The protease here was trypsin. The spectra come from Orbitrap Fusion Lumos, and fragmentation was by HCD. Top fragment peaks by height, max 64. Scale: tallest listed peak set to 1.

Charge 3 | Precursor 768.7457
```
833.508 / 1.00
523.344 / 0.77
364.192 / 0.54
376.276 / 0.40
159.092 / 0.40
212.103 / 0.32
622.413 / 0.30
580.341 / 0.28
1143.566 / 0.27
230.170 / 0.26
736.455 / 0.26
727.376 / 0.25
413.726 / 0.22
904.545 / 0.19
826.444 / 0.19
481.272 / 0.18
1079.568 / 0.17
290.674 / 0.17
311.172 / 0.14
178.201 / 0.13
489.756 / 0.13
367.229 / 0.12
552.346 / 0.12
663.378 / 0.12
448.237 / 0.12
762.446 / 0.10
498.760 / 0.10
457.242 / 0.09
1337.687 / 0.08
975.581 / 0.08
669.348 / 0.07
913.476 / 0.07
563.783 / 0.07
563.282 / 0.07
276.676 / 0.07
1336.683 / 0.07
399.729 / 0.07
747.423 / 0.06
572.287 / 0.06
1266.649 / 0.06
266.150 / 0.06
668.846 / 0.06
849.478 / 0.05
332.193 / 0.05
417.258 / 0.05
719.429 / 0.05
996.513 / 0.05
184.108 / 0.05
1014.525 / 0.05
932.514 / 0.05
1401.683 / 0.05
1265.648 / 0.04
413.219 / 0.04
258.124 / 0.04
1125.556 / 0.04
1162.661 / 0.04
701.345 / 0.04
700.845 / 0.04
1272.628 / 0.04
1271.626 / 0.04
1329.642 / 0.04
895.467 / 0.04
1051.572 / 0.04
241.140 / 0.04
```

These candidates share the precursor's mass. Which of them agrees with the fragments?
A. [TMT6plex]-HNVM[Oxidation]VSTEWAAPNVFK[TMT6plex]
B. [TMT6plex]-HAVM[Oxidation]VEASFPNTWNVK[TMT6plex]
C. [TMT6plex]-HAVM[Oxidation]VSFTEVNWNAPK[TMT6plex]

The answer is A, [TMT6plex]-HNVM[Oxidation]VSTEWAAPNVFK[TMT6plex].

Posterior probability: 0.99
Assignments:
376.276 y(1) +K[TMT6plex]
523.344 y(2) +F
622.413 y(3) +V
736.455 y(4) +N
833.508 y(5) +P
417.258 y(5) 2+
904.545 y(6) +A
975.581 y(7) +A
367.229 b(1) +[TMT6plex]-H
481.272 b(2) +N
241.140 b(2) 2+
580.341 b(3) +V
290.674 b(3) 2+
727.376 b(4) +M[Oxidation]
364.192 b(4) 2+
826.444 b(5) +V
413.726 b(5) 2+
913.476 b(6) +S
457.242 b(6) 2+
1014.525 b(7) +T
1143.566 b(8) +E
572.287 b(8) 2+
1329.642 b(9) +W
700.845 b(10) 2+ +A
719.429 y(4)-NH3
663.378 b(4)-CH4SO
762.446 b(5)-CH4SO
849.478 b(6)-CH4SO
895.467 b(6)-H2O
448.237 b(6)-H2O 2+
996.513 b(7)-H2O
498.760 b(7)-H2O 2+
1079.568 b(8)-CH4SO
1125.556 b(8)-H2O
563.282 b(8)-H2O 2+
1265.648 b(9)-CH4SO
1336.683 b(10)-CH4SO
552.346 a(3)
184.108 PN-CO internal
212.103 PN internal
258.124 WA internal
311.172 PNV internal
159.092 Imm-W
230.170 whole tag
563.783 b(8)-H2O 2+ 13C
701.345 b(10) 2+ 13C
1266.649 b(9)-CH4SO 13C
1337.687 b(10)-CH4SO 13C